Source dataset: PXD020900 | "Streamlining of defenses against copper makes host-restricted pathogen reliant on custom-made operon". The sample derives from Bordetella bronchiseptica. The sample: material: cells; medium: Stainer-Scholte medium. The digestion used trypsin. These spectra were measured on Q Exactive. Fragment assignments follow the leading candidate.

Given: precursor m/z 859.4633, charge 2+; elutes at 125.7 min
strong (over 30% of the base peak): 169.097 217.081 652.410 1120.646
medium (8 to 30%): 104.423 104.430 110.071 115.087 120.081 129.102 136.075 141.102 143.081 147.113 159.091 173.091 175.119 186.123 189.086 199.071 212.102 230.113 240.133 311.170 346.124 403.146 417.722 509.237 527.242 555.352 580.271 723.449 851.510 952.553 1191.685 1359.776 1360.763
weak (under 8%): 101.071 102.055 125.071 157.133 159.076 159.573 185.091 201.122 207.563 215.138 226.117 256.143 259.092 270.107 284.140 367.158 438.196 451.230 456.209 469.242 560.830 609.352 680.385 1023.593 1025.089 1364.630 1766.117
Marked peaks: y1 +R at 175.119; y6 at 652.410; y7 +A at 723.449; y8 +Q at 851.510; y9 +T at 952.553; y10 +A at 1023.593; y11 +P at 1120.646; y11^2 at 560.830; y12 +A at 1191.685; y14 +PA at 1359.776; y14^2 at 680.385; b2 +AA at 143.081; b3 +S at 230.113; b5 +EP at 456.209; b6 +A at 527.242; b2-18 at 125.071; b3-18 at 212.102; b5-18 at 438.196; b6-18 at 509.237; b7-18 at 580.271; a2 at 115.087; int(PA-28) at 141.102; int(AS) at 159.076; int(PA) at 169.097; int(AT) at 173.091; int(SE-28) at 189.086; int(SE-18) at 199.071; int(SE) at 217.081; int(PAA) at 240.133; int(AAPA) at 311.170; int(PATQA) at 469.242; immonium Q at 101.071; immonium E at 102.055
ID: AASEPAAPATQAPPAVLR (prob. 0.99)
Molecular formula: C75H124N22O24
Theoretical neutral mass: 1716.9159 Da
Share of listed intensity explained: 66%
Backbone bonds with an ion: 12 of 17
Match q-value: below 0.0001
Measured neutral mass: 1716.912 Da
Residues the ladder does not order: P13-L17